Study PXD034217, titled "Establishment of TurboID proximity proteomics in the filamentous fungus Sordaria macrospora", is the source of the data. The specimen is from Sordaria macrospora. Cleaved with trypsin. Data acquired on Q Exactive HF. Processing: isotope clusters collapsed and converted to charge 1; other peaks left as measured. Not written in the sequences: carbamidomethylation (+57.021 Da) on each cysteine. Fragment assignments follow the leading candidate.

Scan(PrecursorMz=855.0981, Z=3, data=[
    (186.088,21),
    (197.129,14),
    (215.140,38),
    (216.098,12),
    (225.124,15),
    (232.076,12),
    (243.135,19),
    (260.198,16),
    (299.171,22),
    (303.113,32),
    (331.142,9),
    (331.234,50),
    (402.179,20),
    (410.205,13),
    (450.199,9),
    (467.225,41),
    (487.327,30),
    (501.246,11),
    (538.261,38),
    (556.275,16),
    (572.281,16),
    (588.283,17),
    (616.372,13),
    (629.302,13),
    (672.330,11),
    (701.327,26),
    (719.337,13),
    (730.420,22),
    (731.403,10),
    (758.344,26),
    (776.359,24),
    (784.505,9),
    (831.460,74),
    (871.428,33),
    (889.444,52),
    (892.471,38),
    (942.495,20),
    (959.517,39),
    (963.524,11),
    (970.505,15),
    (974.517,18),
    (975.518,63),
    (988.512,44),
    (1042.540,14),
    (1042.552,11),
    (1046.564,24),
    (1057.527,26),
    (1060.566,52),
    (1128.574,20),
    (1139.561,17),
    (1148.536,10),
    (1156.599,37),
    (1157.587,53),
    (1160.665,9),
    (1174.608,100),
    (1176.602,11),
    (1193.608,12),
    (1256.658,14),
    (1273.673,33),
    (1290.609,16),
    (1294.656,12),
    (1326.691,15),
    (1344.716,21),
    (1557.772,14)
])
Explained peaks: [(1174.608, "y11"), (831.460, "y8"), (1157.587, "y11-NH3"), (889.444, "b9"), (1060.566, "y10"), (331.234, "y3"), (988.512, "b10"), (467.225, "b5-H2O"), (959.517, "y9"), (538.261, "b6-H2O"), (215.140, "a2"), (1156.599, "y11-H2O"), (871.428, "b9-H2O"), (1273.673, "y12"), (303.113, "internal CAA"), (487.327, "y5"), (758.344, "b8-H2O"), (701.327, "b7-H2O"), (776.359, "b8"), (299.171, "internal LGQ"), (1344.716, "y13"), (186.088, "internal GQ"), (942.495, "y9-NH3"), (402.179, "internal VCAA"), (243.135, "b2"), (260.198, "y2"), (1290.609, "b13"), (556.275, "b6"), (225.124, "b2-H2O"), (970.505, "b10-H2O"), (1256.658, "y12-NH3"), (1557.772, "y15-H2O"), (719.337, "b7"), (410.205, "b4-H2O"), (616.372, "y6"), (232.076, "internal CA"), (216.098, "internal NT"), (1042.552, "y10-H2O"), (1148.536, "b11"), (331.142, "internal VCA")]
Hits:
1. ELGQGAYGIVCAAVNTQTNEGVAIK [0.99]
Formula: C109H179N31O38S
Monoisotopic mass: 2562.2748 Da
Precursor error: -0.9 ppm
Intensity explained: 73%
Bond coverage: 17 of 24
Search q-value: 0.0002
Species: Sordaria macrospora
Neutral mass: 2562.272 Da